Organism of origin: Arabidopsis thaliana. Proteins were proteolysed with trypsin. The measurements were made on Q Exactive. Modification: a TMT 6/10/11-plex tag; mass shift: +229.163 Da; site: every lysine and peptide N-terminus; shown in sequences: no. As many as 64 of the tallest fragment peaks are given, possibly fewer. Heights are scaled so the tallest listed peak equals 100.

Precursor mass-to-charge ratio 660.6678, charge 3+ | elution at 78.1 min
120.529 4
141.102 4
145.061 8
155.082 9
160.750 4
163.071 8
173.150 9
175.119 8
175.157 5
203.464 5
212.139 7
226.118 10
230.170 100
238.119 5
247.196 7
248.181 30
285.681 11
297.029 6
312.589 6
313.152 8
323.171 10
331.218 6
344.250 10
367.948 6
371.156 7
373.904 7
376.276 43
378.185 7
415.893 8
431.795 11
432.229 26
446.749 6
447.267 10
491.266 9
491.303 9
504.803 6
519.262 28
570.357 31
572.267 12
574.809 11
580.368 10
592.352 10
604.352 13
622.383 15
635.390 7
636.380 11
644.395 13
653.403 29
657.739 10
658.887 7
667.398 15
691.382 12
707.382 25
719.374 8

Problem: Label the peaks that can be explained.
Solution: 230.170 tag ion; 376.276 y1; 519.262 b3; 432.229 b2; 707.382 y4; 691.382 a5; 592.352 y3; 491.303 y2; 491.266 a3; 719.374 b5; 371.156 int(GPTD)

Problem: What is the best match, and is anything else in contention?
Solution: SDSLSPGPTDSDTDK
Chance of being right: 99%